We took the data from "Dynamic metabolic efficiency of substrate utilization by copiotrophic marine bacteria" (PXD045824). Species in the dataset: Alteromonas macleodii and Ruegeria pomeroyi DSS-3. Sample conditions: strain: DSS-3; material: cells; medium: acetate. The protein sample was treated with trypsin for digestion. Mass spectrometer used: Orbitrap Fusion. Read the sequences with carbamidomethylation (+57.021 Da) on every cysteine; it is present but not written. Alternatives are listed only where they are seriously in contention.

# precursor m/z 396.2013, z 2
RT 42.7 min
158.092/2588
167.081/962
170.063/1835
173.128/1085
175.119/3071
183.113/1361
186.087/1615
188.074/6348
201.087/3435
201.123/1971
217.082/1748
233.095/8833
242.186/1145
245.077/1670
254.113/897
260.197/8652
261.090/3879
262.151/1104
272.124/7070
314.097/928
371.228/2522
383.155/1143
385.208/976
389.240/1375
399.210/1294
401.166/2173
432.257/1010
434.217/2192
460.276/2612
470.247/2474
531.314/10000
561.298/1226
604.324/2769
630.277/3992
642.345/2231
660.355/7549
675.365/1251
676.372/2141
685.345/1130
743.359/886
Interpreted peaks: 260.197 is y2, 389.240 is y3, 460.276 is y4, 531.314 is y5, 660.355 is y6, 261.090 is b2, 242.186 is y2-H2O, 371.228 is y3-H2O, 642.345 is y6-H2O, 233.095 is a2, 201.087 is int EA, 254.113 is int EAA-H2O, 272.124 is int EAA, 385.208 is int AAEL, 401.166 is int EAAE
Best match: MEAAELK
ID confidence: 0.99
Not ruled out: none
Mods: none; Chemical formula: C33H58N8O12S; Cleavages seen: 5 of 6; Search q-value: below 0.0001; Stretches of unproven order: L6-K7
Likely interfering peptide: LDESLCAHSR (3+, m/z 396.52): 175.119 is y1, 262.151 is y2, 399.210 is y3, 470.247 is y4, 630.277 is y5, 743.359 is y6